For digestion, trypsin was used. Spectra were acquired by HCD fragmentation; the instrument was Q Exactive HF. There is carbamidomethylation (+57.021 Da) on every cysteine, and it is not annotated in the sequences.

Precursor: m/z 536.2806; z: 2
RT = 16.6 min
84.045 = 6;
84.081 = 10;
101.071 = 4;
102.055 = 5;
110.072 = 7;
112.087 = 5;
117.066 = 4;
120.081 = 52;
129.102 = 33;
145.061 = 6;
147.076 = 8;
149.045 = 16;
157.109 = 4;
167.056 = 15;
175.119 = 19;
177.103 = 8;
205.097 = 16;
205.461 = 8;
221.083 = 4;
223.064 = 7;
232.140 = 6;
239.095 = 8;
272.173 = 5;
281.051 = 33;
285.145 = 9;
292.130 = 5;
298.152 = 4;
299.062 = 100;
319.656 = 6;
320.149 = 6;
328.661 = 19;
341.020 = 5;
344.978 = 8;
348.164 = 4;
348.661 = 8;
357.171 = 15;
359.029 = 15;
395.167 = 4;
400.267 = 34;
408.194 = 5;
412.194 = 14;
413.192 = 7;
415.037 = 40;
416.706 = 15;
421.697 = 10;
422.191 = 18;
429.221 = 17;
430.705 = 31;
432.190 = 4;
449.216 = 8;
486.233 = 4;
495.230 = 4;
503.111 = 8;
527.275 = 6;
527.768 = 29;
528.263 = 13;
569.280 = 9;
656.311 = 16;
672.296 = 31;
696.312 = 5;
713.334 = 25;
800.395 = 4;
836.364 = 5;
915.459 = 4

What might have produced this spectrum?
REAEADKPR (good, 95%)

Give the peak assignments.
immonium E-H2O 84.045
immonium K-NH3 84.081
immonium E 102.055
immonium R-NH3 112.087
y1-H2O 157.109
y1 175.119
y2 272.173
y3 400.267
b4 486.233
precursor-H2O^2 527.275
precursor-NH3^2 527.768
b6 672.296
b7 800.395
y8 915.459